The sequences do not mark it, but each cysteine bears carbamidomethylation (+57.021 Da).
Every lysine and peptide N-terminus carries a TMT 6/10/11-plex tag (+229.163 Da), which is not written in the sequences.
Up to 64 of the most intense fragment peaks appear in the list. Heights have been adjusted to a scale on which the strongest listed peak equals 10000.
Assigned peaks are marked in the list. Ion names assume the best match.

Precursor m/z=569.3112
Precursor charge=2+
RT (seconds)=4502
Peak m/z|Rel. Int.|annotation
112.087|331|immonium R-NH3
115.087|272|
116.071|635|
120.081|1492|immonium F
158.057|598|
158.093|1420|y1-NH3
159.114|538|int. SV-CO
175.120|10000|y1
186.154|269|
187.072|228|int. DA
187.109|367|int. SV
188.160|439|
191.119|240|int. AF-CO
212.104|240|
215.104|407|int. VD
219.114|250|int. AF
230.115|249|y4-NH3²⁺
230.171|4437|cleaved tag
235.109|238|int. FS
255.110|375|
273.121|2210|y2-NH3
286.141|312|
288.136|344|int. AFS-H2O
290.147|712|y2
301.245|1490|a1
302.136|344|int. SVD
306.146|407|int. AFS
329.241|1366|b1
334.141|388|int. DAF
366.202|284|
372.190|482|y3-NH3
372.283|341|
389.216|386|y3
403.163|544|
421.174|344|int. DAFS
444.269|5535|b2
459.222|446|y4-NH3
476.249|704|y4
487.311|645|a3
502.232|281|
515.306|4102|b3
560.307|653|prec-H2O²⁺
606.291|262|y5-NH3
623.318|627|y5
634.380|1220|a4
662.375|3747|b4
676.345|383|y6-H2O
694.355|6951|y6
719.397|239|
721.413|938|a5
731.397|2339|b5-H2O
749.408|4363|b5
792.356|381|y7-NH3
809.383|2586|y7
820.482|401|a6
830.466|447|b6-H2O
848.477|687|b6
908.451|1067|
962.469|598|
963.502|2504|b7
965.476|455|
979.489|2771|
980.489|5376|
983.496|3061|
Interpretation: VDAFSVDR (prob. 0.99)
PTMs: only the fixed ones
Calculated mass: 1136.6029 Da
Share of listed intensity explained: 79%
Backbone bonds with an ion: 7 of 7
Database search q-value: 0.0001
From protein: Extracellular solute-binding protein family 3 (Dhaf_1043, B8FZM9)
Protein positions: 211-218
Protein's organism: Desulfitobacterium hafniense
Order not shown by the fragments: none

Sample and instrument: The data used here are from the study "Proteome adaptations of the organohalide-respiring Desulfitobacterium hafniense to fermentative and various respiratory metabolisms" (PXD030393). The specimen is from Desulfitobacterium hafniense DCB-2. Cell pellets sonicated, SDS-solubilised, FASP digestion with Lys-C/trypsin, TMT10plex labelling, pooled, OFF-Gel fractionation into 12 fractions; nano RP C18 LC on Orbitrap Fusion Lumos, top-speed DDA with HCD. Sample details: strain: DCB-2; material: cells; extract: OFF-Gel peptide fraction; fraction: 01. The peptides come from proteins digested with trypsin. Fragmentation was carried out by HCD, with Orbitrap Fusion Lumos as the instrument.